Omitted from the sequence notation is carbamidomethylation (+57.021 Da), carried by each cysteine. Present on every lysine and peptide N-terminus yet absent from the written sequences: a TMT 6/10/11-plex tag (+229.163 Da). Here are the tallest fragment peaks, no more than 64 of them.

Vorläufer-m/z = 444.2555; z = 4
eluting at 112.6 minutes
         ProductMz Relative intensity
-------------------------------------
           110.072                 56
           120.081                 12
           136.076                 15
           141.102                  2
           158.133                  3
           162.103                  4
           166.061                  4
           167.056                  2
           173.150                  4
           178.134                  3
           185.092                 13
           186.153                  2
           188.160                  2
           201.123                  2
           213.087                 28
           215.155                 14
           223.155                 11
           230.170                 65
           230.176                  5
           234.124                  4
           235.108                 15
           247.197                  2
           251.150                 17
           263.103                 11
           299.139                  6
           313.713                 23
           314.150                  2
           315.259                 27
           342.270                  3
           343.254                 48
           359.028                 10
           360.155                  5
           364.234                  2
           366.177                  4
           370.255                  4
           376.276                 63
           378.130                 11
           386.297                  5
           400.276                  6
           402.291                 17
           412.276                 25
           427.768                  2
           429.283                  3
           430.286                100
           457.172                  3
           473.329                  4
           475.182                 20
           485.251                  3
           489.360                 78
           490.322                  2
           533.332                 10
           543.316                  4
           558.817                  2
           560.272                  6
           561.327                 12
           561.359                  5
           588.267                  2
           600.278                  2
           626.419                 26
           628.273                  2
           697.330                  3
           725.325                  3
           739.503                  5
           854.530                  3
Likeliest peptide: ISMPDFDLHLK
How sure: 99%
Modified residues: only the fixed ones | Chemical formula: C76[13C]8H134N16[15N]2O21S | Calculated mass: 1772.9901 Da | Precursor error: +1.6 ppm | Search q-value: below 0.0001 | Protein match: Neuroblast differentiation-associated protein AHNAK (AHNAK, Q09666) | Protein's organism: Homo sapiens | Neutral mass: 1772.993 Da
Labelled peaks: immonium H at 110.072, immonium F at 120.081, internal PD-CO at 185.092, internal PD at 213.087, internal LH-CO at 223.155, cleaved tag at 230.170, internal DF-CO at 235.108, internal LH at 251.150, internal DF at 263.103, y3++ at 313.713, a1 at 315.259, b1 at 343.254, internal PDF at 360.155, internal LHL at 364.234, internal DLH at 366.177, y4++ at 370.255, y1 at 376.276, internal DFD at 378.130, a2 at 402.291, b2-H2O at 412.276, y5++ at 427.768, b2 at 430.286, internal PDFD at 475.182, y2 at 489.360, a3 at 533.332, b3-H2O at 543.316, y7++ at 558.817, b3 at 561.327, internal PDFDL at 588.267, y3 at 626.419, internal PDFDLH at 725.325, y4 at 739.503, y5 at 854.530

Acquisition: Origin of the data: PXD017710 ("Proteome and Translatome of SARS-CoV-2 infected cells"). Biological source: Homo sapiens. Experimental condition: run type: fraction series; material: cells; fraction: 6. The sample was digested using trypsin. Note that the data were acquired on Q Exactive HF with HCD fragmentation.